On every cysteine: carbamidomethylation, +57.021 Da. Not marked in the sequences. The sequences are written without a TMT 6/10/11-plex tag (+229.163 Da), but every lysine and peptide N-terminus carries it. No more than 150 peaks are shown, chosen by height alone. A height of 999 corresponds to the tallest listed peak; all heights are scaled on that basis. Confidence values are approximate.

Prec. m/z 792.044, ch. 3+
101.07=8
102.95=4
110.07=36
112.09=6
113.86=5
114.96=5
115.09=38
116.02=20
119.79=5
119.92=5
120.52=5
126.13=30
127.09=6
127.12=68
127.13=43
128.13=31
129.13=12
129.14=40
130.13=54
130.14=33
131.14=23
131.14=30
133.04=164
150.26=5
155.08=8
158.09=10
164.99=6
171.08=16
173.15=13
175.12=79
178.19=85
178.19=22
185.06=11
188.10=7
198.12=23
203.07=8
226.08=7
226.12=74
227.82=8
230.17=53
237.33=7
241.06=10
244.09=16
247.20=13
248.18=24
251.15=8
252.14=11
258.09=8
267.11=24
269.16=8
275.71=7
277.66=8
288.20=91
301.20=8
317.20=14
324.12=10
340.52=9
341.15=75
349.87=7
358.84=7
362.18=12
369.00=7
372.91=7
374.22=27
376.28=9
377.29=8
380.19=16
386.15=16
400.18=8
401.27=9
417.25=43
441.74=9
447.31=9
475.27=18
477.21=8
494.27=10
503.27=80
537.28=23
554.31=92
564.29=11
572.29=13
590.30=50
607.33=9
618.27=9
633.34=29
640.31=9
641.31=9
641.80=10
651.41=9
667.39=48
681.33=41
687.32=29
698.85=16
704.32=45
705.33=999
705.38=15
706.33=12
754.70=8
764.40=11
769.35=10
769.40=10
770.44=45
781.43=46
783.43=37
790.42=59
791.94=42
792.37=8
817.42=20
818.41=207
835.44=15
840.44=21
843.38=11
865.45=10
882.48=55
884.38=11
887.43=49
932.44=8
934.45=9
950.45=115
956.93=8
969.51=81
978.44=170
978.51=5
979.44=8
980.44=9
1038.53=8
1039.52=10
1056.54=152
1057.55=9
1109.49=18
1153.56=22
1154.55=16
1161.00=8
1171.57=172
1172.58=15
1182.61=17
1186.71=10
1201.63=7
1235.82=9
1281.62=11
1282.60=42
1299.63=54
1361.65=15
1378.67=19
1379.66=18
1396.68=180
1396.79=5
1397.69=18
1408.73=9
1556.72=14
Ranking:
  SGESDICPQDSSTNIHELR [almost certain]
Mods: only the fixed ones
Molecular formula: C93[13C]4H157N28[15N]O38S
Theoretical neutral mass: 2373.1070 Da
Share of listed intensity explained: 80%
Cleavages seen: 18 of 18
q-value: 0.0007
Source protein: Patatin-like phospholipase domain-containing protein 2 (PNPLA2, Q96AD5)
Protein positions: 188-206
Taxon: Homo sapiens
Order not fixed by the main ion series: none
Fragment matches:
- 101.07: imm. Q
- 110.07: imm. H
- 112.09: imm. R-17
- 126.13: reporter ion
- 127.12: reporter ion
- 127.13: reporter ion
- 128.13: reporter ion
- 129.13: reporter ion
- 129.14: reporter ion
- 130.13: reporter ion
- 130.14: reporter ion
- 131.14: reporter ion
- 131.14: reporter ion
- 133.04: imm. C(cam)
- 158.09: y1-17
- 175.12: y1
- 185.06: internal SD-18
- 198.12: internal PQ-28
- 203.07: internal SD
- 226.12: internal PQ
- 230.17: whole tag
- 244.09: internal QD
- 251.15: internal IH
- 258.09: internal CP
- 267.11: internal HE
- 277.66: y4^2+
- 288.20: y2
- 317.20: b1
- 341.15: internal PQD
- 362.18: internal IHE-18
- 374.22: b2
- 380.19: internal IHE
- 386.15: internal CPQ
- 417.25: y3
- 441.74: y7^2+
- 475.27: a3
- 503.27: b3
- 537.28: y4-17
- 554.31: y4
- 572.29: b4-18
- 590.30: b4
- 641.31: y11-18^2+
- 641.80: y11-17^2+
- 667.39: y5
- 687.32: b5-18
- 698.85: y12^2+
- 705.33: b5
- 706.33: b5 13C
- 764.40: y6-17
- 781.43: y6
- 790.42: a6
- 818.41: b6
- 865.45: y7-17
- 882.48: y7
- 950.45: a7
- 969.51: y8
- 978.44: b7
- 979.44: b7 13C
- 980.44: b7 13C2
- 1038.53: y9-18
- 1039.52: y9-17
- 1056.54: y9
- 1057.55: y9 13C
- 1153.56: y10-18
- 1154.55: y10-17
- 1171.57: y10
- 1172.58: y10 13C
- 1281.62: y11-18
- 1282.60: y11-17
- 1299.63: y11
- 1378.67: y12-18
- 1379.66: y12-17
- 1396.68: y12
- 1397.69: y12 13C
- 1556.72: y13

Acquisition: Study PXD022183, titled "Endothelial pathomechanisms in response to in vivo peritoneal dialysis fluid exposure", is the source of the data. The sample derives from Homo sapiens. Digested with trypsin. The fragmentation method was HCD, and the measurements were made on Q Exactive.